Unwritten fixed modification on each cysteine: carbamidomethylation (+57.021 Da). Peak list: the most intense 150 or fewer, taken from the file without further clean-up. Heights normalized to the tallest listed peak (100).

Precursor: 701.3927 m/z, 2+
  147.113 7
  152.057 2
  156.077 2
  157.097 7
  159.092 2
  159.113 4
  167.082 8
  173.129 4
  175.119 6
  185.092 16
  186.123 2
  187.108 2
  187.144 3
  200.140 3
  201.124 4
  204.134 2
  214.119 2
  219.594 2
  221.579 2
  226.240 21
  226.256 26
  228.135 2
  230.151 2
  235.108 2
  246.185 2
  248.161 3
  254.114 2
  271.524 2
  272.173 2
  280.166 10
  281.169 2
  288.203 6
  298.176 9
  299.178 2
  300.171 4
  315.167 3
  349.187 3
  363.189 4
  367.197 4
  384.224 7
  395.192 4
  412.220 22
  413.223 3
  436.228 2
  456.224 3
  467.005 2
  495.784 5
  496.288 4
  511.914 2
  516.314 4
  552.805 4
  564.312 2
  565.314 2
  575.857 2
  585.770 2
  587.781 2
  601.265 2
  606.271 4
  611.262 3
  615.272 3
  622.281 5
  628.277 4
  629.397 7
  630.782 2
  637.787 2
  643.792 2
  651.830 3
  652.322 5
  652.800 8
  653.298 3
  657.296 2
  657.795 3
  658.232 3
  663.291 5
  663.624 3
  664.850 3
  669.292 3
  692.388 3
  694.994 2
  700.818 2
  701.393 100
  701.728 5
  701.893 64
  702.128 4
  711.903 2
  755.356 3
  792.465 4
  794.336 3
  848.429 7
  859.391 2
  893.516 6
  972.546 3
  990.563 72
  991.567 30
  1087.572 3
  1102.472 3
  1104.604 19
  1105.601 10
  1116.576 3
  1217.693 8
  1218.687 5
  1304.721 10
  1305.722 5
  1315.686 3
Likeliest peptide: PSLNPTYLVELR (near certain, 99%)
Mods: none
Calculated mass: 1400.7664 Da
Precursor error: +3.2 ppm
Backbone bonds with an ion: 10 of 11
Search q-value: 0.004
Cleavage: one end was not made by the enzyme
Annotated peaks:
701.393  precursor 2+
990.563  y8
701.893  precursor 2+ 13C
991.567  y8 13C
412.220  b4
1104.604  y9
185.092  b2
280.166  b3-H2O
1105.601  y9 13C
1304.721  y11
298.176  b3
167.082  b2-H2O
1217.693  y10
157.097  a2
384.224  a4
629.397  y5
893.516  y7
288.203  y2
175.119  y1
495.784  y8 2+
1218.687  y10 13C
1305.722  y11 13C
792.465  y6
201.124  int. SL
173.129  int. SL-CO
496.288  y8 2+ 13C
552.805  y9 2+
395.192  b4-NH3
516.314  y4
692.388  precursor-H2O 2+
200.140  int. LN-CO
972.546  y8-H2O
413.223  b4 13C
1087.572  y9-NH3
315.167  int. SLN
228.135  int. LN
281.169  b3-H2O 13C
299.178  b3 13C

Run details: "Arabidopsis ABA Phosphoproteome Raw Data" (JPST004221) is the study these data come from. The sample comes from Arabidopsis thaliana. Protease used: trypsin. MS instrument: Q Exactive | fragmentation: HCD.